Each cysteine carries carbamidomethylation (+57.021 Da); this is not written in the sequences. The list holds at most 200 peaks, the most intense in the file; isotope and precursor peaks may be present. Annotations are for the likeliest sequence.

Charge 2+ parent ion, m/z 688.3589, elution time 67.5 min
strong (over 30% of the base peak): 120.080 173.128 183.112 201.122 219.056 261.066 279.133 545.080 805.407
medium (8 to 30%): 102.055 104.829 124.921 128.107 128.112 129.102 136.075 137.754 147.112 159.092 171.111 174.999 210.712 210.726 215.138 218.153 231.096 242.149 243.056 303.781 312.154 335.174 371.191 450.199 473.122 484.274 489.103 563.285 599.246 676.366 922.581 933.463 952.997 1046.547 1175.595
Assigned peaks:
| m/z | ion |
|---|---|
| 805.407 | y7+ |
| 201.122 | b2+ |
| 183.112 | b2-H2O+ |
| 173.128 | a2+ |
| 933.463 | y8+ |
| 1175.595 | y10+ |
| 312.154 | b3-H2O+ |
| 563.285 | y5+ |
| 335.174 | y3+ |
| 129.102 | y1-H2O+ |
| 102.055 | imm(E) |
| 676.366 | y6+ |
| 450.199 | y4+ |
| 371.191 | int. ELQ |
| 1046.547 | y9+ |
| 147.112 | y1+ |
| 484.274 | int. LQEI |
Call: VTELQEIIDGMK
Confidence: 99%
Mods: none
Monoisotopic mass: 1374.7065 Da
Cleavages seen: 9 of 11
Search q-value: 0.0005
Measured neutral mass: 1374.703 Da

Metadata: The sample is from Actinia fragacea. Experimental condition: extract: SDT buffer protein extract, trypsin digest. The sample was digested using trypsin. The instrument was Q Exactive HF, and the fragmentation method was HCD.